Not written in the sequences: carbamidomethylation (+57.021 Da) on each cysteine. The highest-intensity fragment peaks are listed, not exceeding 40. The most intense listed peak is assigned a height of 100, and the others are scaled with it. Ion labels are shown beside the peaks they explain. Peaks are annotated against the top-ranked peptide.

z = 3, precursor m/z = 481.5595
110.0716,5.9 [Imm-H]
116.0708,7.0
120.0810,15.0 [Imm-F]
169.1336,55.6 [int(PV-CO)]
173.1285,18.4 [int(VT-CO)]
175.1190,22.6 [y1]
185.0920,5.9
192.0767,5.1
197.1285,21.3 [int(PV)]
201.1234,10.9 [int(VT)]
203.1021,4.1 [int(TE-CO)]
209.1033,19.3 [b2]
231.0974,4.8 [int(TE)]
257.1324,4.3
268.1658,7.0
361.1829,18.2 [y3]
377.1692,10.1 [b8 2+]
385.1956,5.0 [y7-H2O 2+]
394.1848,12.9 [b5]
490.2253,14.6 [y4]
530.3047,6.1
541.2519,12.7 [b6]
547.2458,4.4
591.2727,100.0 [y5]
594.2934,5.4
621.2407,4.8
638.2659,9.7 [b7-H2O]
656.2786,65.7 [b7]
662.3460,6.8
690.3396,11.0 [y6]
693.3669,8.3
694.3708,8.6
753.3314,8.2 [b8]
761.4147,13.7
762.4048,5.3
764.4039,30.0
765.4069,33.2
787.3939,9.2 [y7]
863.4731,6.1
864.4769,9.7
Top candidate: AHGGAFDPVTEADR, 0.99
Calculated mass: 1441.6586 Da; Backbone bonds with an ion: 9 of 13; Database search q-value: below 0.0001; Neutral mass: 1441.657 Da

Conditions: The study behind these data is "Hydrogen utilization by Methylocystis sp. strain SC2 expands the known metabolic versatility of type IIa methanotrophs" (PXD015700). The biological source of the sample is Methylocystis hydrogenophila. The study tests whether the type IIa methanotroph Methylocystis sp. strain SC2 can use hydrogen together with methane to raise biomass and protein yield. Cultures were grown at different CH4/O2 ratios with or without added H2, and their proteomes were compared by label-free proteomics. Sample details: strain: SC2; material: cells. Protein digestion was performed with trypsin. Note that the instrument was Q Exactive.